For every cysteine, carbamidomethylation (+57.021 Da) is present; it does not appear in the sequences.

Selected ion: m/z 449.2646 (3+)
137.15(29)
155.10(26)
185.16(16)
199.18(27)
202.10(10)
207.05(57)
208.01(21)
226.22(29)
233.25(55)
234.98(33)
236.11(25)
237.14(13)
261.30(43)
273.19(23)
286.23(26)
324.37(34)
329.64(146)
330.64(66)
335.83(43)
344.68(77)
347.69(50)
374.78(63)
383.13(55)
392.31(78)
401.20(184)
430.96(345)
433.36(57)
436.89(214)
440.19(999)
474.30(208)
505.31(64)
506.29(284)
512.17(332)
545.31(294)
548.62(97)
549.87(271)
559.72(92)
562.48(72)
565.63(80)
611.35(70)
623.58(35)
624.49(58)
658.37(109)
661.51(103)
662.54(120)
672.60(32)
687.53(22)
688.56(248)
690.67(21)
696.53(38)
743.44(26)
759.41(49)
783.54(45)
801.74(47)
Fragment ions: 545.31 -> y5, 688.56 -> b6, 436.89 -> b8^2, 474.30 -> y4, 401.20 -> b7^2, 329.64 -> y6^2, 658.37 -> y6, 548.62 -> y10^2, 233.25 -> b2-NH3, 801.74 -> b7, 185.16 -> y1
Proposed sequence: LK(+8.01)PDLIIADSSR(+10.01)
Est. probability: 99%
Competing matches: none
Mods: a heavy SILAC label on K2 and a heavy SILAC label on R12; Theoretical neutral mass: 1344.7732 Da; Precursor error: -0.9 ppm; Matched intensity: 29%; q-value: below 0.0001; Protein match: Ferrichrome ABC transporter lipoprotein (NWMN_2078, A0A0H3K9U6); Measured neutral mass: 1344.772 Da; Order taken from the database: L1-K2, P3-I6, D9-S11

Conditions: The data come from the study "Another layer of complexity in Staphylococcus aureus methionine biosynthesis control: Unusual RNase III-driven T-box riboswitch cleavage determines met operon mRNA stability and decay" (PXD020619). Sample species: Staphylococcus aureus subsp. aureus str. Newman. Conditions of this sample: strain: Newman; material: cells; medium: chemically defined medium without methionine; treatment: methionine addition after methionine deprivation; dose: 10 mM methionine. The peptides come from proteins digested with trypsin. Fragment masses are of low resolution, good to about 0.5 m/z.